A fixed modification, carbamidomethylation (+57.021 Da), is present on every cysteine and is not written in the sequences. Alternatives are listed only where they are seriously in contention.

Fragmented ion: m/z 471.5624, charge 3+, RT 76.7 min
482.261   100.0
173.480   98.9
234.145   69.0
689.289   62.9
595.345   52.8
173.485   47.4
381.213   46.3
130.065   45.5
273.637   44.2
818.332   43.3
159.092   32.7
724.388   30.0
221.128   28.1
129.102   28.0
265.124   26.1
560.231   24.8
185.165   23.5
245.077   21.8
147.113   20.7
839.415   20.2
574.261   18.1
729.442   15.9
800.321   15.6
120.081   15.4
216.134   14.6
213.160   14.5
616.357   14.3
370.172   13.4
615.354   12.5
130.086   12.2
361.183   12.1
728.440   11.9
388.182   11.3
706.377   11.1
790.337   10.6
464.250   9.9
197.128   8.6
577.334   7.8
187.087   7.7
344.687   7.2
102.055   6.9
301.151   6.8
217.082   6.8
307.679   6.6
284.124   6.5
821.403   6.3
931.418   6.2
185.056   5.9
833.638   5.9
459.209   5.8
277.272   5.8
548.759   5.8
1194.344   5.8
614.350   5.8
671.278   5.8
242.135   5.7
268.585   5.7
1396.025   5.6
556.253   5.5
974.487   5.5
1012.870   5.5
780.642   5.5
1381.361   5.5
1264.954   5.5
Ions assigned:
m/z 147.113: y(1)
m/z 234.145: y(2)
m/z 381.213: y(3)
m/z 482.261: y(4)
m/z 595.345: y(5)
m/z 724.388: y(6)
m/z 839.415: y(7)
m/z 301.151: b(3)
m/z 388.182: b(4)
m/z 574.261: b(5)
m/z 689.289: b(6)
m/z 818.332: b(7)
m/z 931.418: b(8)
m/z 129.102: y(1)-H2O
m/z 130.086: y(1)-NH3
m/z 216.134: y(2)-H2O
m/z 464.250: y(4)-H2O
m/z 577.334: y(5)-H2O
m/z 706.377: y(6)-H2O
m/z 821.403: y(7)-H2O
m/z 284.124: b(3)-NH3
m/z 370.172: b(4)-H2O
m/z 556.253: b(5)-H2O
m/z 671.278: b(6)-H2O
m/z 800.321: b(7)-H2O
m/z 790.337: a(7)
m/z 217.082: internal DE-CO
m/z 245.077: internal DE
m/z 459.209: internal DELT
m/z 102.055: immonium E
m/z 120.081: immonium F
m/z 159.092: immonium W
Putative peptide: KGDSWDELTFSK, probability 99%
Molecular formula: C63H93N15O22; Mass error: +2.4 ppm; Matched intensity: 58%; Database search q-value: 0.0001; Measured neutral mass: 1411.665 Da; Order not fixed by the main ion series: K1-D3

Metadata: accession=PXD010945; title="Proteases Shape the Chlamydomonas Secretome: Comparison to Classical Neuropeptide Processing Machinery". Biological source: Chlamydomonas reinhardtii. Conditions of this sample: material: soluble secretome of mating gametes; extract: SDS-PAGE gel slice, tryptic digest. Proteolytic enzyme: trypsin. MS/MS on Orbitrap Fusion, fragmentation by HCD.